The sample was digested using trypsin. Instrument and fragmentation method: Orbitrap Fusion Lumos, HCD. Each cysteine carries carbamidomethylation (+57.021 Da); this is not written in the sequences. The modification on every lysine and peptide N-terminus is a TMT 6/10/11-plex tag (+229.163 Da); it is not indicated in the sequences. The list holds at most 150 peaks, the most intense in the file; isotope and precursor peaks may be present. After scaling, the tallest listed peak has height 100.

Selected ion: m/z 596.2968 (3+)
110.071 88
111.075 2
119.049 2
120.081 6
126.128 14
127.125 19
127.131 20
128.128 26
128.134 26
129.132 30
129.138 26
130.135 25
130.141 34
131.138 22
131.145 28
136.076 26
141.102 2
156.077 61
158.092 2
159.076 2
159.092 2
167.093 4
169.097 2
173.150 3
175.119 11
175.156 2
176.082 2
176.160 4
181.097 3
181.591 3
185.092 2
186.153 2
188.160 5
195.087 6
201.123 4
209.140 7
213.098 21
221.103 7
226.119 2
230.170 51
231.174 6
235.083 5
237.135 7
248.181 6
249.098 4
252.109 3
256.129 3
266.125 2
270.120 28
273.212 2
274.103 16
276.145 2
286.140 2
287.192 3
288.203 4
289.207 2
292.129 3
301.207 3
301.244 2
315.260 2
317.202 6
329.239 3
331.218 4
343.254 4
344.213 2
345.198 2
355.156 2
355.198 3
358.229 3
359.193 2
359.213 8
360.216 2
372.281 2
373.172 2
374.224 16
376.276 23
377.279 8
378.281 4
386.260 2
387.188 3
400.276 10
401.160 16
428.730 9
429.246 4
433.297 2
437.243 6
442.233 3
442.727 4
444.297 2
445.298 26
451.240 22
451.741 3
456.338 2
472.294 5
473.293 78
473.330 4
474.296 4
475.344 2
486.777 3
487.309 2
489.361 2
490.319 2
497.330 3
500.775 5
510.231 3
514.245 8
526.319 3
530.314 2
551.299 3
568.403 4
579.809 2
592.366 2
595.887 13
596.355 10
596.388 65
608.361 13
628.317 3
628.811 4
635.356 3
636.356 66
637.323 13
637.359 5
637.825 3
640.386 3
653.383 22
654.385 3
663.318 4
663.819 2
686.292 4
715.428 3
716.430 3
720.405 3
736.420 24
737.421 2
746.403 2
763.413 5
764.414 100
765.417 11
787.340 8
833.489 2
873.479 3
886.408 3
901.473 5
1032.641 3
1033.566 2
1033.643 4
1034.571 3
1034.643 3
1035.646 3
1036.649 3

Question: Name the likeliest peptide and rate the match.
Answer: SGVYQHVTGDLMGGH, confident, 99%

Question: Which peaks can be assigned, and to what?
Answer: 110.071 = H immonium | 111.075 = H immonium iso1 | 126.128 = tag reporter | 127.125 = tag reporter | 127.131 = tag reporter | 128.128 = tag reporter | 128.134 = tag reporter | 129.132 = tag reporter | 129.138 = tag reporter | 130.135 = tag reporter | 130.141 = tag reporter | 131.138 = tag reporter | 131.145 = tag reporter | 136.076 = Y immonium | 156.077 = y1 | 159.076 = int TG | 195.087 = y2-18 | 201.123 = int VT | 209.140 = int HV-28 | 213.098 = y2 | 230.170 = cleaved tag | 231.174 = cleaved tag iso1 | 237.135 = int HV | 252.109 = y3-18 | 266.125 = int QH | 270.120 = y3 | 274.103 = int TGD | 286.140 = int GDL | 292.129 = int YQ | 317.202 = b1 | 373.172 = int VTGD | 374.224 = b2 | 387.188 = int TGDL | 401.160 = y4 | 442.233 = b6-18^2 | 442.727 = b6-17^2 | 445.298 = a3 | 451.240 = b6^2 | 451.741 = b6^2 iso1 | 473.293 = b3 | 474.296 = b3 iso1 | 500.775 = b7^2 | 514.245 = y5 | 551.299 = b8^2 | 579.809 = b9^2 | 608.361 = a4 | 628.317 = b10-18^2 | 628.811 = b10-17^2 | 636.356 = b4 | 637.323 = b10^2 | 637.359 = b4 iso1 | 637.825 = b10^2 iso1 | 686.292 = y7 | 736.420 = a5 | 737.421 = a5 iso1 | 746.403 = b5-18 | 764.414 = b5 | 765.417 = b5 iso1 | 787.340 = y8 | 873.479 = a6 | 886.408 = y9 | 901.473 = b6